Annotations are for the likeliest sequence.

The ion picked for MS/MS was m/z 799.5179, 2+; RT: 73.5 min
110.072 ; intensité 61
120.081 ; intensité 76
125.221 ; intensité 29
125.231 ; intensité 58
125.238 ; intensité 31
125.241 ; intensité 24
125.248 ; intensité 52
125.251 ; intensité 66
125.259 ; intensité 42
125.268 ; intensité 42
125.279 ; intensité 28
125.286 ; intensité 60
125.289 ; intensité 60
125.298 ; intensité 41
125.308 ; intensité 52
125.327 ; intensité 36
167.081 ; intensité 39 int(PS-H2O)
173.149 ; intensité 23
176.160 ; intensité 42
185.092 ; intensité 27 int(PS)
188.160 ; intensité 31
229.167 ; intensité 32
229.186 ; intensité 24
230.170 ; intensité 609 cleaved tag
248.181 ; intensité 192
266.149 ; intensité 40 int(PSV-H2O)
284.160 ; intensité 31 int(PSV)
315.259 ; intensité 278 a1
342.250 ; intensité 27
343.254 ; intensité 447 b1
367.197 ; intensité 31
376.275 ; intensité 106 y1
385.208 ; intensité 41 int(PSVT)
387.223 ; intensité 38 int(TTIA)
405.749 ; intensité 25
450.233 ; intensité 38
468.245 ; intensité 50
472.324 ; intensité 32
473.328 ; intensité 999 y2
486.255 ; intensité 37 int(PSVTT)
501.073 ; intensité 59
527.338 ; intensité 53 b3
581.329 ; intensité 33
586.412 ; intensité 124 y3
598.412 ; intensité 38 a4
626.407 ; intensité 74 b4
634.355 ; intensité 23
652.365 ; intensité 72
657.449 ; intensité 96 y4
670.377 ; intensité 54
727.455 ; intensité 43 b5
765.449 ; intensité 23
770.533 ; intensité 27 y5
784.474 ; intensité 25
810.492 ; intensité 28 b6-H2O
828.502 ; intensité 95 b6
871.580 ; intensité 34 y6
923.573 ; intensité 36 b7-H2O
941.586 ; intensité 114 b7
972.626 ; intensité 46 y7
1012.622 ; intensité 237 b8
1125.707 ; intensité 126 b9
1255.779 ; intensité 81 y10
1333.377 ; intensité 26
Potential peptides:
1. (+229.16)-LPSVTTIAIPK(+229.16) [99%]
PTMs: a TMT 6/10/11-plex tag on the N-terminus and a TMT 6/10/11-plex tag on K11 | Elemental formula: C69[13C]8H134N14[15N]2O19 | Theoretical neutral mass: 1597.0220 Da | Precursor mass error: -0.5 ppm | Cleavages seen: 9 of 10 | Protein's organism: Gadus morhua

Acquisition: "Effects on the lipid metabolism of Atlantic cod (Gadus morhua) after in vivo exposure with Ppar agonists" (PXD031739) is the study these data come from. Sampled organism(s): Gadus morhua. Recorded for this sample: material: liver. Digestion protease: trypsin. Acquisition: HCD on Q Exactive.